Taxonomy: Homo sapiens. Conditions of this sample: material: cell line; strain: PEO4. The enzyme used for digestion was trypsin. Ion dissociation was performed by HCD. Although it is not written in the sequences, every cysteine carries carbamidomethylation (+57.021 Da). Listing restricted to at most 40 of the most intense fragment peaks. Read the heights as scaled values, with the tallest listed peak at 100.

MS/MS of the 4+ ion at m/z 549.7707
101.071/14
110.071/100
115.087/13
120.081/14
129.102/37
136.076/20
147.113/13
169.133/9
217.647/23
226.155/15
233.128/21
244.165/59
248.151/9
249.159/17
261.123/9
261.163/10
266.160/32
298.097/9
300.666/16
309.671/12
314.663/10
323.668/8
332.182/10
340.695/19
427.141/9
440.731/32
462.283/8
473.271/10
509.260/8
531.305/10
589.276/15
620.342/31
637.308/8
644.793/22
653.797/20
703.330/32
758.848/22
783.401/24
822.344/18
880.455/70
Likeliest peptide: HKPVSNQVECHPYFTQPK, probability 0.99
Molecular formula: C98H146N28O28S
Matched intensity: 81%
Backbone bonds with an ion: 13 of 17
Source protein: Aldo-keto reductase family 1 member D1 (AKR1D1, P51857)
Taxon: Homo sapiens
Order not fixed by the main ion series: H1-K2, P3-V4, S5-N6, T15-Q16
Assignments:
  101.071 imm Q
  110.071 imm H
  120.081 imm F
  129.102 y1-H2O
  136.076 imm Y
  147.113 y1
  226.155 y2-H2O
  233.128 PY-CO internal
  244.165 y2
  248.151 b2-H2O
  261.123 PY internal
  266.160 b2
  298.097 CH internal
  323.668 b6-NH3++
  332.182 b6++
  427.141 ECH internal
  440.731 y7++
  462.283 b4
  473.271 y4
  509.260 y8++
  531.305 b5-H2O
  589.276 y9++
  620.342 y5
  644.793 y10-H2O++
  653.797 y10++
  703.330 y11++
  758.848 y12-NH3++
  783.401 y6
  880.455 y7